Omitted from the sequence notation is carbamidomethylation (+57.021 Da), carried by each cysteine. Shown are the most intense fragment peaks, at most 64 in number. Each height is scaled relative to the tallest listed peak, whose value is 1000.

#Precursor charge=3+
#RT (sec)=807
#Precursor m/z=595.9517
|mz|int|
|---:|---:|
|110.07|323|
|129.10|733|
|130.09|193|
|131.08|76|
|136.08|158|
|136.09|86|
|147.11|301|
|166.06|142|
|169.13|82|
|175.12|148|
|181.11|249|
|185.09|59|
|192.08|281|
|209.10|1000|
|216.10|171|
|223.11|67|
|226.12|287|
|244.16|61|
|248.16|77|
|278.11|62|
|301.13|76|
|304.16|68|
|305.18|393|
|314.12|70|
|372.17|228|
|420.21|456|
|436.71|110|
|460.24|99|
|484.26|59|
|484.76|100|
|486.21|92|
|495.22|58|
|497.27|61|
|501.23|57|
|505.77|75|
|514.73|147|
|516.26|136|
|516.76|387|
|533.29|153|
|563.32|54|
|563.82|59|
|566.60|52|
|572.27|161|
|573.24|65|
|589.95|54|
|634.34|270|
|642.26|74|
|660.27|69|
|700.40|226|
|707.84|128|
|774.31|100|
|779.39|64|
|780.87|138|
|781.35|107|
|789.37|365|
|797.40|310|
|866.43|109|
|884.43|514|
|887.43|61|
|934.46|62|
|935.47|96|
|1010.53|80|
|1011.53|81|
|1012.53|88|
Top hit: AHYNSSNKSYTLN(+0.98)GTK
P(correct): 0.99
Mods: deamidation on N13 | Calculated monoisotopic mass: 1784.8329 Da | Precursor mass error: +0.2 ppm | Matched intensity: 67% | Backbone bonds with an ion: 15 of 15 | Order taken from the database: none
Peak assignments: y1+ +K (147.11); y2+ +T (248.16); y3+ +G (305.18); y4+ +N(+0.98) (420.21); y5+ +L (533.29); y6+ +T (634.34); y7+ +Y (797.40); y8+ +S (884.43); y9+ +K (1012.53); y13++ (707.84); y14++ +Y (789.37); y15+++ +H (572.27); b2+ +AH (209.10); b3+ +Y (372.17); b4+ +N (486.21); b5+ +S (573.24); b6+ +S (660.27); b7+ +N (774.31); b9++ +KS (495.22); y1-H2O+ (129.10); y1-NH3+ (130.09); y5-NH3+ (516.26); y7-H2O+ (779.39); y8-H2O+ (866.43); y14-NH3++ (780.87); b6-H2O+ (642.26); a2+ (181.11); precursor-H2O+++ (589.95); int YN (278.11); int HY (301.13); Imm-H (110.07); Imm-Y (136.08)

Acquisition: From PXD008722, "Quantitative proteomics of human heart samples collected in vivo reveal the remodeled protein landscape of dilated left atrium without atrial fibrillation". The specimen is from Homo sapiens. Sample details: material: right atrium biopsy; clinical group: mitral valve regurgitation; fraction: 3. Digestion enzyme: trypsin. Data were collected with HCD fragmentation on Q Exactive.